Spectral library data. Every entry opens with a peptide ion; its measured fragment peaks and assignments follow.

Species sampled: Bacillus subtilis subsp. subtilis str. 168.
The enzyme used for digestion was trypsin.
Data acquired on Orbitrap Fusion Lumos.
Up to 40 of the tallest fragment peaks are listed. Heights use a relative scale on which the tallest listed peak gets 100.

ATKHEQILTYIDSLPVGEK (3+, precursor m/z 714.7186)
mz 178.281 intens 46
mz 237.123 intens 9
mz 249.160 intens 7
mz 333.176 intens 10 <y3>
mz 390.722 intens 12
mz 404.719 intens 11 <b7²⁺>
mz 447.264 intens 19
mz 461.261 intens 22 <b8²⁺>
mz 502.780 intens 14 <b9-H2O²⁺>
mz 511.785 intens 21 <b9²⁺>
mz 514.235 intens 9
mz 514.736 intens 10
mz 529.298 intens 49 <y5>
mz 564.271 intens 8
mz 579.320 intens 10
mz 584.312 intens 24 <b10-H2O²⁺>
mz 593.317 intens 39 <b10²⁺>
mz 642.382 intens 10 <y6>
mz 649.859 intens 33 <b11²⁺>
mz 695.346 intens 7 <b6>
mz 707.373 intens 16 <b12²⁺>
mz 708.716 intens 15 <prec-H2O³⁺>
mz 709.050 intens 34 <prec-NH3³⁺>
mz 709.688 intens 7
mz 729.414 intens 27 <y7>
mz 751.391 intens 6
mz 807.430 intens 7 <b14²⁺>
mz 807.932 intens 12 <b14²⁺ isotope>
mz 808.432 intens 13 <b7>
mz 844.440 intens 100 <y8>
mz 921.515 intens 14 <b8>
mz 957.474 intens 6
mz 957.525 intens 42 <y9>
mz 1008.485 intens 6
mz 1015.597 intens 6
mz 1022.561 intens 10 <b9>
mz 1120.587 intens 33 <y10>
mz 1185.626 intens 13 <b10>
mz 1221.635 intens 34 <y11>
mz 1334.715 intens 7 <y12>
Certainty: confident